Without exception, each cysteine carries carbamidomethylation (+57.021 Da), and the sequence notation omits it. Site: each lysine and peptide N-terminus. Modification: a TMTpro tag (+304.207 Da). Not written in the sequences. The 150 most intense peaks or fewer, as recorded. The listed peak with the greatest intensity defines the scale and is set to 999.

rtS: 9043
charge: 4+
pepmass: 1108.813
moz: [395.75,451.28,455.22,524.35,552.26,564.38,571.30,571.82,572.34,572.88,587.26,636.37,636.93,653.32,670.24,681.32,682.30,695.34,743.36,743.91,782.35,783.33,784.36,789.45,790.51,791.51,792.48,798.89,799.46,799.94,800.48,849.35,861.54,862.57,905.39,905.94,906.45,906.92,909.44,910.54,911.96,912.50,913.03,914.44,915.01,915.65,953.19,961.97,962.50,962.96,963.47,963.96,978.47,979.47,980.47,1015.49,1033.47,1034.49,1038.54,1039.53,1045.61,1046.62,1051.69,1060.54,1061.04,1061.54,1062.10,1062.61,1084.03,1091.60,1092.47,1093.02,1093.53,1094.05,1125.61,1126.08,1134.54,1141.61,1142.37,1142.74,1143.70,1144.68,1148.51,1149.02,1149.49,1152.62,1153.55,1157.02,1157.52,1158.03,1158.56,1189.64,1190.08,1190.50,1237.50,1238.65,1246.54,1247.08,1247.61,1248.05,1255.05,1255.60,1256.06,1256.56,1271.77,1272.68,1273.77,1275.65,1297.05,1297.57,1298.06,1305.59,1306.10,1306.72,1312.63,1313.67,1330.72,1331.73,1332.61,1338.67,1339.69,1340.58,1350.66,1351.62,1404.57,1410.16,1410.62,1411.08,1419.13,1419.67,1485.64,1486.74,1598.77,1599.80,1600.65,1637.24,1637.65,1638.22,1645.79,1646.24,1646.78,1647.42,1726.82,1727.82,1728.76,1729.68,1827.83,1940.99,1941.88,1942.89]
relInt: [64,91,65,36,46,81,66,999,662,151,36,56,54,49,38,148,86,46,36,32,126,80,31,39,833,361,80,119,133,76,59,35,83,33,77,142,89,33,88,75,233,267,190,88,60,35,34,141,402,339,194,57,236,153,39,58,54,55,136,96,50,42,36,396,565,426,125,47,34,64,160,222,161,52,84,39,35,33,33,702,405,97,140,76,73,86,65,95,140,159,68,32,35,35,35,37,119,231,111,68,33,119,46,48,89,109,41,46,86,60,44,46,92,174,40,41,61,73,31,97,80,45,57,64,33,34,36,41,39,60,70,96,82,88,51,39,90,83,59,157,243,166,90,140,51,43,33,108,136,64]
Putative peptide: DFQTLENWM[+15.9949]LQTLNEEPVTPEPEVEPPSAPELK (very high)
Theoretical neutral mass: 4431.2329 Da; From protein: Thioredoxin domain-containing protein 5 (TXNDC5, Q8NBS9); Position in protein: 156-188; Taxon: Homo sapiens; Neutral mass: 4431.223 Da; Order taken from the database: D1-Q3, T4-L5, P17-V18, P20-E21, P22-V24, P27-S28, P30-E31
Labelled peaks: y(8)^2 (571.82); y(4) (790.51); y(8) (1142.74); y(17)^2 (1061.04); y(8) iso1 (1143.70); y(15)^2 (962.50); y(4) iso1 (791.51); y(14)^2 (911.96); y(20)^2 (1247.08); b(25)^2 (1646.24); b(16)^2 (1157.52); b(6) (1038.54); b(13) iso1 (1941.88); y(12)^2 (798.89); b(18)^2 (1255.60); b(13) (1940.99); b(8) (1338.67); b(6) iso1 (1039.53); b(19)^2 (1306.10); y(1) (451.28); b(11) (1726.82); y(9) (1271.77); b(5) (909.44); b(10) iso1 (1599.80); b(7) (1152.62); y(5) (861.54); b(10) (1598.77); y(2) (564.38); b(8) iso1 (1339.69); b(9) (1485.64); b(7) iso1 (1153.55); y(7) (1045.61); b(3) (695.34); y(7) iso1 (1046.62); b(7)-18 (1134.54); y(5) iso1 (862.57); b(12) (1827.83); y(19)^2 (1189.64)

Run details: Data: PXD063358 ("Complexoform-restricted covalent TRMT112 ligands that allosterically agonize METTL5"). Source organism: Homo sapiens. Sample details: strain: Ramos; material: cells; extract: streptavidin enrichment of probe-labelled proteins (protein-directed ABPP); method: TMT multiplex, MS3, Orbitrap; multiplexed conditions: DMSO or competitors FWG-1A, FWG-1B, FWG-2A, FWG-2B (50 µM, 3 h) followed by alkyne probes FWG-3A, FWG-3B, FWG-4A, FWG-4B (10 µM, 1 h); fraction: 06. Proteolytic enzyme: trypsin. Method used for fragmentation: CID. Fragment tolerance: 0.5 m/z.